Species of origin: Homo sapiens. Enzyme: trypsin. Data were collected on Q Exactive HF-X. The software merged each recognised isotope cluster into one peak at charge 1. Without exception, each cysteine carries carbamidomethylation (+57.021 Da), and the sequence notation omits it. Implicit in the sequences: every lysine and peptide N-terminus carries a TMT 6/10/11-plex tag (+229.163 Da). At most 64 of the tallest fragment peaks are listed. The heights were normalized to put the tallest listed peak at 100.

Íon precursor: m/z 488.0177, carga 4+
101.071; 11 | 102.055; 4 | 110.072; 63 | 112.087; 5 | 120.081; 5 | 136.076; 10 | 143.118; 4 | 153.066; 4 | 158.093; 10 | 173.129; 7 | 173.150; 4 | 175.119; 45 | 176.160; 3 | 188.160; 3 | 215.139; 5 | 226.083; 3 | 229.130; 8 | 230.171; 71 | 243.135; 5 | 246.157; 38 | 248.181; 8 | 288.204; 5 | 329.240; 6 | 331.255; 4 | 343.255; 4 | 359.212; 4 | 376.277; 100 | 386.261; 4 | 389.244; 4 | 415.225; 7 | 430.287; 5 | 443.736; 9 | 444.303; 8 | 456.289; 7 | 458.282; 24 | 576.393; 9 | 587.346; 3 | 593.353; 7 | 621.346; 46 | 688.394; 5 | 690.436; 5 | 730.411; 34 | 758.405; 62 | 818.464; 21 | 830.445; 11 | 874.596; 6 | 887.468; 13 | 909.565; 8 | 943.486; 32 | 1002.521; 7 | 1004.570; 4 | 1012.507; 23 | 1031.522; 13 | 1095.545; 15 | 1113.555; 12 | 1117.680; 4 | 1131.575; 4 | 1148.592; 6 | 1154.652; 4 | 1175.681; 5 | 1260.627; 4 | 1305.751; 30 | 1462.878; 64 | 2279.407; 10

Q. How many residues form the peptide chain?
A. 14 residues in total.

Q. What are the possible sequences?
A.
1. VEYHAGGSTQNSIK (confidence 99%)

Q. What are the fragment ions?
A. 101.07 is imm(Q); 102.06 is imm(E); 110.07 is imm(H); 136.08 is imm(Y); 230.17 is whole tag; 329.24 is b1; 376.28 is y1; 415.23 is b5^2; 430.29 is a2; 443.74 is b6^2; 458.28 is b2; 576.39 is y3; 593.35 is a3; 621.35 is b3; 690.44 is y4; 730.41 is a4; 758.41 is b4; 943.49 is b7; 1012.51 is b8-18; 1113.56 is b9-18; 1131.58 is b9